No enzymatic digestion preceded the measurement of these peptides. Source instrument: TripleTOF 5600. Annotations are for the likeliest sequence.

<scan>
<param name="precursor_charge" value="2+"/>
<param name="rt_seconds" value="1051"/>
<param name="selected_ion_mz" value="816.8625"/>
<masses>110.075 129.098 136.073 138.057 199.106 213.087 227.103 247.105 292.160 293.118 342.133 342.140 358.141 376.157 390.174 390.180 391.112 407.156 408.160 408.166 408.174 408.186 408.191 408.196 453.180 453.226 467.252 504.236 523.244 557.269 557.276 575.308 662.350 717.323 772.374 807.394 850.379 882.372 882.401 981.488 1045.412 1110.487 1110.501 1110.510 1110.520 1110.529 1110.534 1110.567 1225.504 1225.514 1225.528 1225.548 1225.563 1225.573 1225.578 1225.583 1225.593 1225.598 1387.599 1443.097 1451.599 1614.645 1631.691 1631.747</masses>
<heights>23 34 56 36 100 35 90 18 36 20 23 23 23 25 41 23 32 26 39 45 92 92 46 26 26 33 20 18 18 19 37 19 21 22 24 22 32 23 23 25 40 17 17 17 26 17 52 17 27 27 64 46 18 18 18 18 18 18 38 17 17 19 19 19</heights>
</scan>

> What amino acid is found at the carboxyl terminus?
Y (tyrosine).

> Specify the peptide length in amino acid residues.
Peptide length = 14 residues.

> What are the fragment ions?
* 408.174 = y3
* 213.087 = b2
* 376.157 = b3
* 504.236 = b4
* 882.401 = b8
* 981.488 = b9
* 1110.510 = b10
* 1225.528 = b11
* 1451.599 = b13
* 293.118 = y2-H2O
* 390.174 = y3-H2O
* 358.141 = b3-H2O
* 557.269 = b5-H2O
* 807.394 = b7-H2O
* 717.323 = b13-H2O²⁺
* 342.133 = int EDP
* 136.073 = immonium Y

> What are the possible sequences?
DPYKASYGVEDPEY [near certain]

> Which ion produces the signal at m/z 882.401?
mz=882.401; ion=b8; description=the first 8 residues (DPYKASYG), charge 1+

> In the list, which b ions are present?
b2, b3, b4, b8, b9, b10, b11 and b13.